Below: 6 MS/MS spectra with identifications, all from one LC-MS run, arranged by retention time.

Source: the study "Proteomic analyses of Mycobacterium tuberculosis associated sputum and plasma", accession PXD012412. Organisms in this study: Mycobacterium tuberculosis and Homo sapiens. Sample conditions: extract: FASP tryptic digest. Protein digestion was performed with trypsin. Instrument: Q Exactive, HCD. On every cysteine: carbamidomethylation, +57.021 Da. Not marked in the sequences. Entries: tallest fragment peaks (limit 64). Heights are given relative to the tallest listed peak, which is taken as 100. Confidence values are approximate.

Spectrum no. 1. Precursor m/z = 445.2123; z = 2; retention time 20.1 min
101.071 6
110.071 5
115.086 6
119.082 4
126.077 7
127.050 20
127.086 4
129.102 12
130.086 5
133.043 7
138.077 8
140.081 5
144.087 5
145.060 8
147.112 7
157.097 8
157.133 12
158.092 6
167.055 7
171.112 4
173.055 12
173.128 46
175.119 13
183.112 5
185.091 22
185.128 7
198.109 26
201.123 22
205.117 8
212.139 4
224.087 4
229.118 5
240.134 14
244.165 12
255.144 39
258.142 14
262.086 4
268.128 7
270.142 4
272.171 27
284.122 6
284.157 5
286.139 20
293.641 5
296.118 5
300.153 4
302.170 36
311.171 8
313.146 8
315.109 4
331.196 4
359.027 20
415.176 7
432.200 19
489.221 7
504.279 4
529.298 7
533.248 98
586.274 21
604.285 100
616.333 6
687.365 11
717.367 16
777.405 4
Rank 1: GDLATCPR
Est. probability: 99%
Alternative assignments: none
Precursor error: -2.6 ppm; Explained intensity: 55%; Bond coverage: 6 of 7; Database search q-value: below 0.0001; From protein: Resistin (RETN, Q9HD89); Protein positions: 58-65; Order not fixed by the main ion series: G1-D2
Peaks accounted for:
imm C(cam): 133.043
a2: 145.060
LA-CO internal: 157.133
y1-NH3: 158.092
b2: 173.055
y1: 175.119
LA internal: 185.128
DL-CO internal: 201.123
DL internal: 229.118
y2-NH3: 255.144
a3: 258.142
TC internal: 262.086
b3-H2O: 268.128
y2: 272.171
b3: 286.139
y5-H2O^2: 293.641
DLA internal: 300.153
y3-NH3: 415.176
y3: 432.200
y4: 533.248
y5-H2O: 586.274
y5: 604.285
y6: 717.367

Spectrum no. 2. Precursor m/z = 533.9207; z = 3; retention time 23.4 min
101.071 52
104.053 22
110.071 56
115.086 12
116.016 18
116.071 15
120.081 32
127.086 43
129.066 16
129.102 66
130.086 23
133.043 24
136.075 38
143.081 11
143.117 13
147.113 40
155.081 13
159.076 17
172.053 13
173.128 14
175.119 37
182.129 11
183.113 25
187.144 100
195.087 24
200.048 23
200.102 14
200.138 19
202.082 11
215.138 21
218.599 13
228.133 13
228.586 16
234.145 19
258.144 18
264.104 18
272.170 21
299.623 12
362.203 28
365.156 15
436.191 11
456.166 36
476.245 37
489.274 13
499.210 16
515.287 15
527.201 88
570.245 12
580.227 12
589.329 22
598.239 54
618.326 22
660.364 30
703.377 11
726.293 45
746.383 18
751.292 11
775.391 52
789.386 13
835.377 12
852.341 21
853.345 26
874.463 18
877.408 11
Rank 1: HGTCAAQVDALNSQK
Est. probability: 99%
Alternative assignments: none
Precursor error: -4.3 ppm; Explained intensity: 50%; Bond coverage: 11 of 14; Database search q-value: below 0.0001; From protein: Ribonuclease T2 (RNASET2, O00584); Protein positions: 118-132; Order not fixed by the main ion series: H1-G2, T3-C4, S13-Q14
Peaks accounted for:
imm Q: 101.071
imm H: 110.071
y1-H2O: 129.102
y1-NH3: 130.086
imm C(cam): 133.043
y1: 147.113
b2: 195.087
b4^2: 228.586
y2-NH3: 258.144
b5^2: 264.104
b6^2: 299.623
y3: 362.203
b4: 456.166
y4: 476.245
a5: 499.210
b5: 527.201
a6: 570.245
b6-H2O: 580.227
y5: 589.329
b6: 598.239
y6: 660.364
b7: 726.293
y7: 775.391
y8: 874.463

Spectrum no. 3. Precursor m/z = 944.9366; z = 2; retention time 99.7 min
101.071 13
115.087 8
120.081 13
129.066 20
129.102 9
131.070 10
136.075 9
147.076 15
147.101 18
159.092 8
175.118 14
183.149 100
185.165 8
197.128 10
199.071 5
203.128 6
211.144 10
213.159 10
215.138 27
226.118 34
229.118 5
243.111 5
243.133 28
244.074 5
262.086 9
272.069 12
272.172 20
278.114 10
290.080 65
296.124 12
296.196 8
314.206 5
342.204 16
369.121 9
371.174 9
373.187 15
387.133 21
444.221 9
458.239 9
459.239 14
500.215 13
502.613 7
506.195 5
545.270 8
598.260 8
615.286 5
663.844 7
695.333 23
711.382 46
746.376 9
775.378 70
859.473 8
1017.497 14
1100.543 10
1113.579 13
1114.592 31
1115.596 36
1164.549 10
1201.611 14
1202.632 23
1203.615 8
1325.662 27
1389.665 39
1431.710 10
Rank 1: ECPIPQFAGNPPM(+15.99)TWK
Est. probability: 90%
Alternative assignments: none
Precursor error: -3.2 ppm; Explained intensity: 41%; Bond coverage: 5 of 15; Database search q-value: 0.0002; From protein: NADPH oxidase 2 (CYBB, P04839); Protein positions: 256-271; Order not fixed by the main ion series: E1-C2, P5-Q6, F7-N10, P11-K16
Peaks accounted for:
imm Q: 101.071
imm F: 120.081
y1-H2O: 129.102
imm W: 159.092
AGN internal: 243.111
a2: 262.086
b2-H2O: 272.069
b2: 290.080
b3-H2O: 369.121
CPI internal: 371.174
PQF internal: 373.187
b3: 387.133
PQFA internal: 444.221
b4: 500.215
PQFAGN internal: 615.286
y12^2: 695.333
y6-CH4SO: 711.382
y6: 775.378
y10-CH4SO: 1100.543
y10: 1164.549
y12-CH4SO: 1325.662
y12: 1389.665

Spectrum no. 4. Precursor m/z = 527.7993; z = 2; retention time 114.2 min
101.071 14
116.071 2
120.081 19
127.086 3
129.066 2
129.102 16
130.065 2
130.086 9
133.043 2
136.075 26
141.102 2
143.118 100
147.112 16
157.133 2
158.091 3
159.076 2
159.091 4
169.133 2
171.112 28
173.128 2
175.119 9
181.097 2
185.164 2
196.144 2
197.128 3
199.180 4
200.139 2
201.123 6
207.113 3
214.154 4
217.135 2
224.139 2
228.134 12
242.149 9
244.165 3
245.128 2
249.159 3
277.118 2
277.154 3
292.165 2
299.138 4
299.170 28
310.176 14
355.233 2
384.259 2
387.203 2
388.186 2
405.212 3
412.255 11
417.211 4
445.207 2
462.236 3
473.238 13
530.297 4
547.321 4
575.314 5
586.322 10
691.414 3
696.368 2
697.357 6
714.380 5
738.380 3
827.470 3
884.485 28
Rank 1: AVGLQLYYK
Est. probability: 99%
Alternative assignments: none
Precursor error: -1.7 ppm; Explained intensity: 74%; Bond coverage: 7 of 8; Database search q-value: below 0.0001; From protein: Serpin B10 (SERPINB10, P48595); Protein positions: 236-244; Order not fixed by the main ion series: A1-V2
Peaks accounted for:
imm Q: 101.071
y1-H2O: 129.102
y1-NH3: 130.086
imm Y: 136.075
a2: 143.118
y1: 147.112
b2: 171.112
a3: 200.139
LQ-CO internal: 214.154
b3: 228.134
LQ internal: 242.149
LY-CO internal: 249.159
LY internal: 277.154
y2-H2O: 292.165
GLQ internal: 299.170
y2: 310.176
LQL internal: 355.233
QLY internal: 405.212
GLQL internal: 412.255
y3: 473.238
y4: 586.322
y5-NH3: 697.357
y5: 714.380
y6: 827.470
y7: 884.485

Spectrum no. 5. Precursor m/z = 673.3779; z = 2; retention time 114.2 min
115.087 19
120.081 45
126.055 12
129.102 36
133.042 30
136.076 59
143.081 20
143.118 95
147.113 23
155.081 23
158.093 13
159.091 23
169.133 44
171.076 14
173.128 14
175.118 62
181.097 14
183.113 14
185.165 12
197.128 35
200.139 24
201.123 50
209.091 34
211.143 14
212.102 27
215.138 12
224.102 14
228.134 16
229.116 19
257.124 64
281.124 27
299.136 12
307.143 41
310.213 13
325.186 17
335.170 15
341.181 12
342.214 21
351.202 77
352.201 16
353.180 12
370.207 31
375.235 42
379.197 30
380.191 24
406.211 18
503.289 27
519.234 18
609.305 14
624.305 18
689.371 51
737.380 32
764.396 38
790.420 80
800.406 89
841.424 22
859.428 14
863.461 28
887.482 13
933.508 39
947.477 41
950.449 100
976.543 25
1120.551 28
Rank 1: AANILVSASLVCK
Est. probability: 99%
Alternative assignments: none
Precursor error: -1.7 ppm; Explained intensity: 22%; Bond coverage: 8 of 12; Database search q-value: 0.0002; From protein: Tyrosine-protein kinase HCK (HCK, P08631); Protein positions: 384-396; Order not fixed by the main ion series: S7-L10
Peaks accounted for:
a2: 115.087
y1-H2O: 129.102
imm C(cam): 133.042
b2: 143.081
y1: 147.113
b3: 257.124
y2: 307.143
a4: 342.214
b4-H2O: 352.201
b4-NH3: 353.180
b4: 370.207
y3: 406.211
y7: 764.396
y8: 863.461
y9: 976.543
Probably co-isolated: EPGLCTWQSLR/2 at m/z 673.83, with y1 175.118, y3 375.235, y4 503.289, y5 689.371, y6 790.420, y7 950.449, y9 1120.551

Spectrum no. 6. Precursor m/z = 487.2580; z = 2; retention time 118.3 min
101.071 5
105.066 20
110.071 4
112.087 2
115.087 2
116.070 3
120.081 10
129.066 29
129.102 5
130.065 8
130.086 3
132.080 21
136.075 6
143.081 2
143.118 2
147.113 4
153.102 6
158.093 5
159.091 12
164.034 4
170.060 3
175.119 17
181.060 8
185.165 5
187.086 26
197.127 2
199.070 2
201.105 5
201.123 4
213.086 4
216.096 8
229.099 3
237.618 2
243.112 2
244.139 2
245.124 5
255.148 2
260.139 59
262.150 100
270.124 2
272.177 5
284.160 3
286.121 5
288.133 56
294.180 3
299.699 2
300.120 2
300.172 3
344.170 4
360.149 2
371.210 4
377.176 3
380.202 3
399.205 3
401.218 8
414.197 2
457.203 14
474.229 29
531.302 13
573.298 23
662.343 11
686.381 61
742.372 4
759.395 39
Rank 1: TWLVPDSR
Est. probability: 99%
Alternative assignments: none
Precursor error: -1.5 ppm; Explained intensity: 59%; Bond coverage: 6 of 7; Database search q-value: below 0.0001; From protein: Mucin-5B (MUC5B, Q9HC84); Protein positions: 5249-5256; Order not fixed by the main ion series: T1-W2
Peaks accounted for:
imm R-NH3: 112.087
y1-NH3: 158.093
imm W: 159.091
y1: 175.119
VP internal: 197.127
PD internal: 213.086
y4^2: 237.618
y2-H2O: 244.139
y2-NH3: 245.124
a2: 260.139
y2: 262.150
b2-H2O: 270.124
WL-CO internal: 272.177
b2: 288.133
PDS internal: 300.120
WL internal: 300.172
y3-NH3: 360.149
y3: 377.176
b3: 401.218
y4-NH3: 457.203
y4: 474.229
y5: 573.298
y6: 686.381